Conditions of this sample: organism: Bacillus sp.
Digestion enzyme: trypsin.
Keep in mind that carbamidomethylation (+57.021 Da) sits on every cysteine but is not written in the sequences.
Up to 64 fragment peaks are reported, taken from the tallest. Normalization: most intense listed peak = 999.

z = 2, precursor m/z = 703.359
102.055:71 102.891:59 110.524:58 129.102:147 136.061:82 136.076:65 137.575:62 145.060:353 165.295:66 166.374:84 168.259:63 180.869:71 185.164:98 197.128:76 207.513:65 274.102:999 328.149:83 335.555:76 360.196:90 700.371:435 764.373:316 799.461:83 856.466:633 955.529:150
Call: SGEIVGVSGLM(ox)GAGR
Confidence: fairly high, 90%
Formula: C57H100N18O21S
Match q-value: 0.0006
Order not shown by the fragments: S1-G2, I4-V7, S8-M11, G12-R15
Peak assignments:
imm E	102.055
b2	145.060
b3	274.102
y4	360.196
y8-CH4SO	700.371
y8	764.373
y10-CH4SO	856.466
y11-CH4SO	955.529